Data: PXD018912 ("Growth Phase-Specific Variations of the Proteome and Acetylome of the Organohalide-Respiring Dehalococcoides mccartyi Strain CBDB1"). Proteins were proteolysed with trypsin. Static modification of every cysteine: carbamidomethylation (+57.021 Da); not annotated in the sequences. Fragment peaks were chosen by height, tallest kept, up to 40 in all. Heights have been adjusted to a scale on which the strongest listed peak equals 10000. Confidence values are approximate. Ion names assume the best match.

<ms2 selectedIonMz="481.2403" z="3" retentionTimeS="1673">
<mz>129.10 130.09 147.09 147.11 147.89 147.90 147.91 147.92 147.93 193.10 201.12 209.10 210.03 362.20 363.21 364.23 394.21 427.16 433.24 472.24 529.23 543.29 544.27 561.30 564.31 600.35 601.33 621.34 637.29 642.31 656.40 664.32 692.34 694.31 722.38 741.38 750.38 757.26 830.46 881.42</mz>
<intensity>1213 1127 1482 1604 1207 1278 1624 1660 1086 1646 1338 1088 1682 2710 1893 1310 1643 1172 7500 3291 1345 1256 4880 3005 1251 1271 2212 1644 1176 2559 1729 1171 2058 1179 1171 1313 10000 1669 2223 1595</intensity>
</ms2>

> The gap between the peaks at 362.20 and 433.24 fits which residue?
The residue mass of alanine (A) is 71.04, which matches the gap of 71.04.

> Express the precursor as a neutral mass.
1440.699 Da, calculated as (m/z − 1.00728) × 3.

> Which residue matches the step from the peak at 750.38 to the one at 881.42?
The match is methionine (M): gap 131.04, residue mass 131.04.

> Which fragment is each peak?
147.11: y1 +K
362.20: y3 +SQ
433.24: y4 +A
561.30: y5 +Q
692.34: y6 +M
364.23: b3 +IIH
564.31: b5 +AE
621.34: b6 +G
750.38: b7 +E
881.42: b8 +M
129.10: y1-H2O
130.09: y1-NH3
543.29: y5-H2O
544.27: y5-NH3
722.38: a7
209.10: internal HA

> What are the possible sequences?
IIHAEGEMQASQK, probability 99%

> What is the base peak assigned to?
m/z 750.38 is assigned as b7, that is, the first 7 residues (IIHAEGE), charge 1+.

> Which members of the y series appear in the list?
y1, y3, y4, y5 and y6.